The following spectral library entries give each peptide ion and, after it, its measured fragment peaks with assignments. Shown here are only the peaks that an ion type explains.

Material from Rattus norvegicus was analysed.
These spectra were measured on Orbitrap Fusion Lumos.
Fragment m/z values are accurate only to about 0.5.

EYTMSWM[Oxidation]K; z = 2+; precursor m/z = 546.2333
129.09;0.833 y1-H2O,136.08;0.975 immonium Y,147.12;0.323 y1,159.04;0.454 immonium W,265.15;1.000 a2
293.21;0.166 b2,294.20;0.722 y2,376.16;0.460 b3-H2O,480.16;0.266 y3,567.24;0.552 y4
568.25;0.190 y4 isotope,698.28;0.230 y5,799.32;0.221 y6
Estimated confidence: 0.99

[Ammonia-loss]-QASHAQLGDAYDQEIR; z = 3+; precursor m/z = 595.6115
136.02;0.797 immonium Y,155.10;0.459 a2,158.02;0.067 y1-NH3,175.11;0.347 y1,271.09;0.073 y2-NH3
288.22;0.436 y2,303.59;0.072 b6(2+),360.20;0.153 b7(2+),407.10;0.369 b4,408.09;0.070 b4 isotope
417.17;0.192 y3,418.13;0.048 y3 isotope,450.15;0.116 a5,478.12;0.409 b5,479.16;0.100 b5 isotope
528.24;0.172 y4-NH3,529.25;0.058 y4-NH3 isotope,545.23;0.515 y4,546.25;0.164 y4 isotope,606.15;1.000 b6
607.22;0.275 b6 isotope,643.28;0.082 y5-NH3,660.24;0.847 y5,661.26;0.245 y5 isotope,719.26;0.250 b7
720.30;0.088 b7 isotope,759.23;0.046 b8-NH3,776.24;0.101 b8,823.31;0.449 y6,824.31;0.201 y6 isotope
891.31;0.509 b9,892.32;0.242 b9 isotope,894.34;0.164 y7,895.38;0.049 y7 isotope,962.33;0.212 b10
963.26;0.116 b10 isotope,1009.33;0.086 y8,1066.34;0.074 y9
Estimated confidence: 0.99

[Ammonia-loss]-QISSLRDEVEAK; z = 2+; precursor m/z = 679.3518
129.08;0.570 y1-H2O,147.10;0.559 y1,197.14;0.111 a2,200.14;0.132 y2-H2O,218.17;0.730 y2
225.09;0.060 b2,284.20;0.035 a3,312.12;0.064 b3,329.13;0.206 y3-H2O,347.17;0.110 y3
381.09;0.064 b4-H2O,399.15;0.055 b4,446.21;0.063 y4,668.27;0.055 b6,766.39;0.045 b7-NH3
783.37;0.158 b7,784.32;0.089 b7 isotope,884.41;0.206 a8,912.36;0.809 b8,913.33;0.281 b8 isotope
983.47;0.176 a9,1011.37;0.460 b9,1012.38;0.253 b9 isotope,1029.50;0.039 y9-NH3,1122.44;0.044 b10-H2O
1140.44;1.000 b10,1141.44;0.527 b10 isotope,1211.53;0.154 b11,1212.56;0.107 b11 isotope,1228.52;0.051 y11-H2O
Estimated confidence: 0.99